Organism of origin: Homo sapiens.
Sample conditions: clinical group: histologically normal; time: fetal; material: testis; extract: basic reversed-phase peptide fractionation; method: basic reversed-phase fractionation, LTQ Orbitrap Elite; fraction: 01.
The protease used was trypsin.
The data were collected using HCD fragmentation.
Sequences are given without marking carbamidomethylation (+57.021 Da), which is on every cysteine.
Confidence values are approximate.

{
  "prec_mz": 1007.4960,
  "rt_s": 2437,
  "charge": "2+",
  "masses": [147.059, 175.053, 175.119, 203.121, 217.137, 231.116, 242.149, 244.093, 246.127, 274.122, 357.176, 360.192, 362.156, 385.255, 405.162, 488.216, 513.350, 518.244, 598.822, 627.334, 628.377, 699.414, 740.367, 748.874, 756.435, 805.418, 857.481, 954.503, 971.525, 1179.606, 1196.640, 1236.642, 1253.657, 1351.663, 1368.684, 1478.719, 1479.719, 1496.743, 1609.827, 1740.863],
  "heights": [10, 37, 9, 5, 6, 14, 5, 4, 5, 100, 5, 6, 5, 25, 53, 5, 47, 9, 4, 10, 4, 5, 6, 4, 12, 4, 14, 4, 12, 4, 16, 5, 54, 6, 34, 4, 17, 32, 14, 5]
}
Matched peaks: 175.119 is y1 +R, 385.255 is y3 +PL, 513.350 is y4 +K, 628.377 is y5 +D, 699.414 is y6 +A, 756.435 is y7 +G, 857.481 is y8 +T, 971.525 is y9 +N, 1196.640 is y11 +PQ, 598.822 is y11²⁺, 1253.657 is y12 +G, 627.334 is y12²⁺, 1368.684 is y13 +D, 1496.743 is y14 +Q, 748.874 is y14²⁺, 1609.827 is y15 +I, 805.418 is y15²⁺, 1740.863 is y16 +M, 175.053 is b1 +(carb)-M, 274.122 is b2 +V, 405.162 is b3 +M, 518.244 is b4 +I, 954.503 is y9-NH3, 1179.606 is y11-NH3, 1236.642 is y12-NH3, 1351.663 is y13-NH3, 1479.719 is y14-NH3, 740.367 is y14-NH3²⁺, 147.059 is a1, 246.127 is a2, 203.121 is internal-VM-CO, 231.116 is internal-VM, 242.149 is internal-IQ, 244.093 is internal-QD, 357.176 is internal-IQD, 488.216 is internal-MIQD
Sequence: (carb)-MVMIQDGPQNTGADKPLR 99%
Molecular formula: C83H140N26O28S2
Mass error: +0.1 ppm
Cleavages seen: 15 of 17
Organism: Homo sapiens
Residues the ladder does not order: P8-Q9, P16-L17